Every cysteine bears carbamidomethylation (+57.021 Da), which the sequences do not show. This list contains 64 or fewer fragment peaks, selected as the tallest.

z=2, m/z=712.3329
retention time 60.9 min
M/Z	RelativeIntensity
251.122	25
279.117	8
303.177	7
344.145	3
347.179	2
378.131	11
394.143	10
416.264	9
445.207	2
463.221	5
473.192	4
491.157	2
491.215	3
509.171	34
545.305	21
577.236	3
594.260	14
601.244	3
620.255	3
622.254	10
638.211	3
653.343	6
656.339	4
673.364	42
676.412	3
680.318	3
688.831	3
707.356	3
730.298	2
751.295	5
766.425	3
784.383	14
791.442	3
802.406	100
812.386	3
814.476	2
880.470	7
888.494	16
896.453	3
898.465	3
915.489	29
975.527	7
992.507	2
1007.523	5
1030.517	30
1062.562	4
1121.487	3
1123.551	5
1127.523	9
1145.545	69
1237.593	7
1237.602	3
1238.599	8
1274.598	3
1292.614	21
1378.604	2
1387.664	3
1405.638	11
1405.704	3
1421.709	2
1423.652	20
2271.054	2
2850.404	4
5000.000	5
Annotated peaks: 802.406 -> y6 | 1145.545 -> y9 | 673.364 -> y5 | 509.171 -> b4 | 1030.517 -> y8 | 915.489 -> y7 | 251.122 -> a2 | 1292.614 -> y10 | 545.305 -> y4 | 1423.652 -> precursor | 594.260 -> a5 | 378.131 -> int(FDD) | 622.254 -> b5 | 394.143 -> b3 | 416.264 -> y3 | 279.117 -> b2 | 303.177 -> y2 | 751.295 -> b6 | 656.339 -> y5-NH3 | 1274.598 -> y10-H2O | 491.215 -> int(FDDI) | 898.465 -> y7-NH3 | 1121.487 -> b9 | 344.145 -> int(DDI) | 491.157 -> b4-H2O
Hits:
- MFDDIEQEIQR (firm, 99%)
PTMs: none
Formula: C60H94N16O22S
Calculated mass: 1422.6449 Da
Share of listed intensity explained: 73%
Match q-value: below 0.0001
Order not fixed by the main ion series: Q10-R11

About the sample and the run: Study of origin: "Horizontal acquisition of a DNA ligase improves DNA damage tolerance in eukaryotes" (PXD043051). Species sampled: Adineta vaga. Experimental condition: material: whole animal soluble protein extract. The enzyme used for digestion was trypsin. Measured on timsTOF Pro.